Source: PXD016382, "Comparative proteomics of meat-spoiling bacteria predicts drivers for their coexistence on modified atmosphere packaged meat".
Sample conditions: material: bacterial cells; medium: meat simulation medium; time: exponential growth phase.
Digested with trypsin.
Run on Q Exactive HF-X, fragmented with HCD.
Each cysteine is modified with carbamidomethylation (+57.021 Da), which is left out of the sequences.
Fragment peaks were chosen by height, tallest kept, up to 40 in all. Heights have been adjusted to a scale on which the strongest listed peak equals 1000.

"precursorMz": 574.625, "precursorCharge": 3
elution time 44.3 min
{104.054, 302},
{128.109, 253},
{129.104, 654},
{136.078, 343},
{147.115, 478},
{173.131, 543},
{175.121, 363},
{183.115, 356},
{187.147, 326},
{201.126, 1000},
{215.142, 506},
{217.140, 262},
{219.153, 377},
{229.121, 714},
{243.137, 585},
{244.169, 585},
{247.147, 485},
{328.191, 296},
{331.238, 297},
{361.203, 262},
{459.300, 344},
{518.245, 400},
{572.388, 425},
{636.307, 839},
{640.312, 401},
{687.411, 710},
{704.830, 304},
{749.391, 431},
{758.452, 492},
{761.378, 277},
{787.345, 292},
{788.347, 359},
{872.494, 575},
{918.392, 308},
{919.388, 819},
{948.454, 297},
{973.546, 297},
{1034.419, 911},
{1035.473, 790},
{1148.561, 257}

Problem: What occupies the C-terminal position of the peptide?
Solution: R (arginine).

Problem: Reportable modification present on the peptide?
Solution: No, none to report.

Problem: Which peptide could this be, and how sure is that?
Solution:
1. VTLEMLSDDTENAKR (high)

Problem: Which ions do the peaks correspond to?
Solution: 104.05 Imm-M, 173.13 a2+, 175.12 y1+, 183.12 b2-H2O+, 201.13 b2+, 518.25 y9++, 640.31 y11++, 704.83 y12++, 761.38 y13++, 948.45 y8+, 1035.47 y9+, 1148.56 y10+
Likely co-fragmented peptide: ATKGDYLTNADIQALK, 3+, precursor 574.65. Ions: 147.12 y1+, 331.24 y3+, 459.30 y4+, 572.39 y5+, 636.31 b6+, 687.41 y6+, 749.39 b7+, 758.45 y7+, 872.49 y8+, 973.55 y9+